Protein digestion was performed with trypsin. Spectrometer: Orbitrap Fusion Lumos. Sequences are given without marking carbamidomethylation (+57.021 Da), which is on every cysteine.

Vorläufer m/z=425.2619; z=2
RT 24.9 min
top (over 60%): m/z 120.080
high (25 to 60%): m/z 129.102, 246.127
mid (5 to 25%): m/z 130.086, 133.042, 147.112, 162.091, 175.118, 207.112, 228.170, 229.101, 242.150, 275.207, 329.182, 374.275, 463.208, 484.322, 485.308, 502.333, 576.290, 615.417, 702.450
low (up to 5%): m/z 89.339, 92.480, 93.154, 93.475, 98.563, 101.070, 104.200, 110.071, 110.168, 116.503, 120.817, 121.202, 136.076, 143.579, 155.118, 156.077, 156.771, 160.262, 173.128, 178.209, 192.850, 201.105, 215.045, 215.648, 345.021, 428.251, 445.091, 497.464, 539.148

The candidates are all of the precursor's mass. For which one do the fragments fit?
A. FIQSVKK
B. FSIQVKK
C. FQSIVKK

B

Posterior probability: 0.99
Labelled peaks: {"147.112": "y_1", "275.207": "y_2", "374.275": "y_3", "502.333": "y_4", "615.417": "y_5", "702.450": "y_6", "129.102": "y_1-H2O", "130.086": "y_1-NH3", "484.322": "y_4-H2O", "485.308": "y_4-NH3", "207.112": "a_2", "228.170": "internal-VK", "242.150": "internal-IQ", "329.182": "internal-SIQ", "428.251": "internal-SIQV", "101.070": "imm Q", "120.080": "imm F"}